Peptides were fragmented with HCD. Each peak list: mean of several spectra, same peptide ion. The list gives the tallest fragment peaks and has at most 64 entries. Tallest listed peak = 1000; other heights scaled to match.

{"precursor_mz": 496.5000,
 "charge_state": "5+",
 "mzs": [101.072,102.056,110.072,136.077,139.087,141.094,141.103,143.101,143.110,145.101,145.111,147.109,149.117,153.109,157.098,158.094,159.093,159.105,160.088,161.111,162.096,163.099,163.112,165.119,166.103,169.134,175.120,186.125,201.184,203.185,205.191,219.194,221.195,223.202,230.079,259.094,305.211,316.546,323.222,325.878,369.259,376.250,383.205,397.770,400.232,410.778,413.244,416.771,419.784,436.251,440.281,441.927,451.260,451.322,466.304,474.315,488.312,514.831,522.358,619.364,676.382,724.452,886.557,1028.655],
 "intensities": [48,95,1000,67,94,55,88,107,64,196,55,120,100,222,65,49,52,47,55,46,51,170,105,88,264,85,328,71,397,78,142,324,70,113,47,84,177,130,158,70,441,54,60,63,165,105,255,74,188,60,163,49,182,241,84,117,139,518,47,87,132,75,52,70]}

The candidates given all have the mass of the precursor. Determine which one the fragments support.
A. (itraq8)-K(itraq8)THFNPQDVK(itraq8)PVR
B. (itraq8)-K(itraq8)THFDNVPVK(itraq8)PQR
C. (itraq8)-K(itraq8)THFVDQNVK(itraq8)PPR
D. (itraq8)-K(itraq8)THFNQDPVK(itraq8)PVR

Candidate B. Matched b and y ion counts: 6 for A, 14 for B, 5 for C and 6 for D.

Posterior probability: 99%
Marked peaks:
y_1	175.120
y_3	400.232
y_4++	416.771
y_5++	466.304
y_6	1028.655
y_6++	514.831
b_1++	369.259
b_2++	419.784
b_3++	488.312
b_3+++	325.878
b_5++	619.364
b_5+++	413.244
b_6++	676.382
b_6+++	451.260
y_1-NH3	158.094
y_3-NH3	383.205
b_2-H2O++	410.778
internal DN	230.079
Q immonium	101.072
H immonium	110.072
whole tag	305.211